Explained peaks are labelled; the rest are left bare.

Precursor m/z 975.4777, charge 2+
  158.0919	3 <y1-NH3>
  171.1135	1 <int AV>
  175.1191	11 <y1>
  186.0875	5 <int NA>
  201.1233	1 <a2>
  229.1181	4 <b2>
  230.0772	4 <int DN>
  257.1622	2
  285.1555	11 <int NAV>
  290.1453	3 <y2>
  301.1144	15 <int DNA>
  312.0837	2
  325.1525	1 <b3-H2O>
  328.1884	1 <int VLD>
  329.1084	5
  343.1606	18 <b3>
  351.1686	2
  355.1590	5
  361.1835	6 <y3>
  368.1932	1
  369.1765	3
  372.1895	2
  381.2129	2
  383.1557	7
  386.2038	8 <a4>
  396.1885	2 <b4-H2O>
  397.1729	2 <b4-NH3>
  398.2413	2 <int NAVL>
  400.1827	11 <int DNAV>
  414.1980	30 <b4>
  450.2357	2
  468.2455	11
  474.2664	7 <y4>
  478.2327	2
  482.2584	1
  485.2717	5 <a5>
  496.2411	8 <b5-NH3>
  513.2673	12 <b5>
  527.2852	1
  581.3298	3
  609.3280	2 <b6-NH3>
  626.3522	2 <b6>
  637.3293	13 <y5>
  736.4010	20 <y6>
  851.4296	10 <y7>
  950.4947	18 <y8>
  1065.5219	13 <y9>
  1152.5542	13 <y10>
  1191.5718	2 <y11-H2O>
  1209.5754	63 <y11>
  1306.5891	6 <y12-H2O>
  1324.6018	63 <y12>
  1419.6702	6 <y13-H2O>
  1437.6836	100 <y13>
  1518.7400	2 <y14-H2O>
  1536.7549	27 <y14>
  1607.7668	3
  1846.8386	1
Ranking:
#1 LDNAVLDGSDVDVYLADR - firm
PTMs: none | Chemical formula: C83H132N22O32 | Calculated monoisotopic mass: 1948.9378 Da | Organism: Sordaria macrospora | Measured neutral mass: 1948.941 Da

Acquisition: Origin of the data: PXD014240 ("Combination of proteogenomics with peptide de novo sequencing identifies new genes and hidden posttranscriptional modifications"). Source organism: Sordaria macrospora. Sample details: strain: R19027 (wild type); genotype: wild type; genome: PRJNA391581; material: mycelium; time: 7 days; medium: BMM liquid medium; method: trypsin digestion, pH 8. The protease used was trypsin.